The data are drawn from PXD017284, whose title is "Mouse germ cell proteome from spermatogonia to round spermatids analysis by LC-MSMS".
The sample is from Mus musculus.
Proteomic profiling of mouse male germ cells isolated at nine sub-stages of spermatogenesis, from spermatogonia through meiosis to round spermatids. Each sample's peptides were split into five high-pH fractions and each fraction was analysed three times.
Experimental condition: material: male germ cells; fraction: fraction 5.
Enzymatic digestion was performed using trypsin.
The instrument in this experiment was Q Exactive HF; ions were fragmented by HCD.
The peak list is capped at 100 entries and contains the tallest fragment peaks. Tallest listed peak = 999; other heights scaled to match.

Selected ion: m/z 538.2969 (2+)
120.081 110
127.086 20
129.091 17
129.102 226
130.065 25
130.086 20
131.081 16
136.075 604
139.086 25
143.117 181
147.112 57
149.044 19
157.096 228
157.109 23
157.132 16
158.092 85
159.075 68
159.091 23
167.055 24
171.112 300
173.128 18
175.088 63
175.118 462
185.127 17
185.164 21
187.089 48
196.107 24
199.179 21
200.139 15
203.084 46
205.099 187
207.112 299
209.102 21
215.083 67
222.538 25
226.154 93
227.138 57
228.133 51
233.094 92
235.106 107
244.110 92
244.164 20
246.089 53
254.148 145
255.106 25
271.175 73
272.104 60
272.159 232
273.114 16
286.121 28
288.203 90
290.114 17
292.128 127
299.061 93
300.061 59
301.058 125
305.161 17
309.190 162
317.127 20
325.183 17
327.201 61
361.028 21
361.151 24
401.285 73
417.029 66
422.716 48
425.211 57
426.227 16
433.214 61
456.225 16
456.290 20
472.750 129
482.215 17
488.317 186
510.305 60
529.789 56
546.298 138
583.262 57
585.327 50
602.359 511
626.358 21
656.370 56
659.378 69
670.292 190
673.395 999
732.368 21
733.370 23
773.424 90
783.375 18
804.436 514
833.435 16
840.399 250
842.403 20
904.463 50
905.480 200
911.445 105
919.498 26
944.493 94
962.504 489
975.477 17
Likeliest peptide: LGTMANSIIR
Probability: 99%
Formula: C45H82N14O14S | Calculated mass: 1074.5856 Da | Intensity explained: 55% | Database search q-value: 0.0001 | Taxon: Mus musculus | Order not fixed by the main ion series: none
Assignments:
GT-CO internal	131.081
a2+	143.117
y1-H2O+	157.109
y1-NH3+	158.092
GT internal	159.075
b2+	171.112
MA-CO internal	175.088
y1+	175.118
MA internal	203.084
TM-CO internal	205.099
TM-H2O internal	215.083
TM internal	233.094
a3+	244.164
b3-H2O+	254.148
y2-NH3+	271.175
GTM-H2O internal	272.104
b3+	272.159
y2+	288.203
GTM internal	290.114
MAN internal	317.127
GTMA internal	361.151
y3+	401.285
b5-H2O+	456.225
y9-H2O++	472.750
y4+	488.317
prec-NH3++	529.789
y5-NH3+	585.327
y5+	602.359
y6-NH3+	656.370
y6+	673.395
y7+	804.436
y8+	905.480
y9-H2O+	944.493
y9+	962.504
Looks chimeric with: YAGLSTC[Carbamidomethyl]FR (2+, m/z 537.75): b2+ 235.106, b3+ 292.128, y3+ 482.215, y4+ 583.262, y5+ 670.292, y6+ 783.375, y7+ 840.399